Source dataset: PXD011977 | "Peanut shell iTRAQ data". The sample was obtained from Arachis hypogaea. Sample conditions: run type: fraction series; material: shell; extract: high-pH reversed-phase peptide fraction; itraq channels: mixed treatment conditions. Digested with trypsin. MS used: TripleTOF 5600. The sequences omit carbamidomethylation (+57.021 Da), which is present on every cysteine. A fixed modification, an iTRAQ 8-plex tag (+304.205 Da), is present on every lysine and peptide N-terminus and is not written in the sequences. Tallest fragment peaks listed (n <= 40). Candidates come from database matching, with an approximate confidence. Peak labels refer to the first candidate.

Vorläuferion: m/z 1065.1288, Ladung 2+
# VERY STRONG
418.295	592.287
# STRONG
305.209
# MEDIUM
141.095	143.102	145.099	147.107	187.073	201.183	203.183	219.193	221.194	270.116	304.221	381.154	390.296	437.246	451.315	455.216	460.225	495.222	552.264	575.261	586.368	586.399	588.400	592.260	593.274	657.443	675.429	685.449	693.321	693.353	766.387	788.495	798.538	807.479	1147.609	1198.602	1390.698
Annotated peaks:
- 270.12: y2
- 305.21: cleaved tag
- 381.15: y3-NH3
- 390.30: a1
- 418.30: b1
- 460.23: PPQH internal
- 495.22: y4
- 575.26: y5-NH3
- 592.29: y5
- 685.45: b4
- 693.32: y6
- 798.54: b5
Interpretation: LPAVLQQGIIVTPPQHN
Est. probability: 0.90
Modifications: only the fixed ones
Molecular formula: C90[13C]7H161N26[15N]O26
Theoretical neutral mass: 2128.2311 Da
Precursor error: +5.6 ppm
Bond coverage: 7 of 16
Precursor neutral mass: 2128.243 Da
Order taken from the database: P2-V4, Q6-V11, P14-Q15, H16-N17